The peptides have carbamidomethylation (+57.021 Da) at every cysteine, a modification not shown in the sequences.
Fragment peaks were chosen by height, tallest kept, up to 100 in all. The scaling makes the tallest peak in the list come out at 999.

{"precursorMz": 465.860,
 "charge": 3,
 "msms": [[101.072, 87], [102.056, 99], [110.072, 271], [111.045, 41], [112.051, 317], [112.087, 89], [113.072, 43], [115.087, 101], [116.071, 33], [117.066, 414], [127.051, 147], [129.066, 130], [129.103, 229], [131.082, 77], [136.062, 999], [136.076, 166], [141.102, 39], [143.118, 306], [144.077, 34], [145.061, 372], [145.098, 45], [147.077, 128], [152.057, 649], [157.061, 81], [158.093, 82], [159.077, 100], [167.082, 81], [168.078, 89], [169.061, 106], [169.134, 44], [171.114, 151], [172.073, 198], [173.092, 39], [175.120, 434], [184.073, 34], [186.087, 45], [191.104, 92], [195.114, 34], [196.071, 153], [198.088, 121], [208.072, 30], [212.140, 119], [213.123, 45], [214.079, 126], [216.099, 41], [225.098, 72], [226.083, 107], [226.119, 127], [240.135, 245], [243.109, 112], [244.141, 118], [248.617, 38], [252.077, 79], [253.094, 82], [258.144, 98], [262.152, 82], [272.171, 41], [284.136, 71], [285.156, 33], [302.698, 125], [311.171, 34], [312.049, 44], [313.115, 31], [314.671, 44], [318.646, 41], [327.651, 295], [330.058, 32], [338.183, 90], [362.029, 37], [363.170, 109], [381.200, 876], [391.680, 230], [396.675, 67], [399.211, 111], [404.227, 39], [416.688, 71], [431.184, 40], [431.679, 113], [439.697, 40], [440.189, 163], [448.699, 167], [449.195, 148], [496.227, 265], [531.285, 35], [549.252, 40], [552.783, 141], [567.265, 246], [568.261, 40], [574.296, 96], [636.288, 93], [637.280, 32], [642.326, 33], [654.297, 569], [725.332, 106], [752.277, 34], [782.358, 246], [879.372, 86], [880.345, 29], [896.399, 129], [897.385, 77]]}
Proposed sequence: GSSGLNGASADHS(ph)R
ID confidence: 99%
PTMs: phosphorylation on S13; Elemental formula: C50H83N20O25P; Bond coverage: 4 of 13; Source protein: MIF4G domain-containing protein (NCU07868, U9WGE0); Protein positions: 78-91; Organism: Neurospora crassa; Precursor neutral mass: 1394.558 Da; Residues whose order the peaks leave open: G1-S2, S3-N6, G7-A8, S9-S13
Explained peaks:
- 101.072: GA-CO internal
- 110.072: imm(H)
- 112.087: imm(R-NH3)
- 117.066: a2
- 127.051: b2-H2O
- 129.066: GA internal
- 131.082: AS-CO internal
- 143.118: GL-CO internal
- 144.077: NG-CO internal
- 145.061: b2
- 158.093: y1-NH3
- 159.077: AS internal
- 171.114: GL internal
- 172.073: NG internal
- 175.120: y1
- 191.104: y3-H3PO4^2
- 198.088: GAS-H2O internal
- 214.079: b3-H2O
- 216.099: GAS internal
- 225.098: DH-CO internal
- 240.135: SGL-H2O internal
- 243.109: NGA internal
- 244.141: y2-H3PO4
- 248.617: y4-H3PO4^2
- 253.094: DH internal
- 258.144: SGL internal
- 284.136: y5-H3PO4^2
- 285.156: GLN internal
- 327.651: y6-H3PO4^2
- 363.170: y7-H3PO4^2
- 381.200: y3-H3PO4
- 391.680: y8-H3PO4^2
- 448.699: y9-H3PO4^2
- 496.227: y4-H3PO4
- 567.265: y5-H3PO4
- 654.297: y6-H3PO4
- 725.332: y7-H3PO4
- 752.277: y6
- 782.358: y8-H3PO4
- 880.345: y8
- 896.399: y9-H3PO4

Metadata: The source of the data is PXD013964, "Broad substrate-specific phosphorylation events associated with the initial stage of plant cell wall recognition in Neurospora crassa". The sample is from Neurospora crassa. Sample conditions: strain: FGSC 2489; genotype: wild type; medium: Vogel's salts, pre-grown on 2% sucrose; treatment: D-galacturonic acid + L-rhamnose; dose: 1 mM each; time: 2 minute; extract: IMAC phosphopeptide enrichment. Protein digestion was performed with trypsin. MS used: Q Exactive.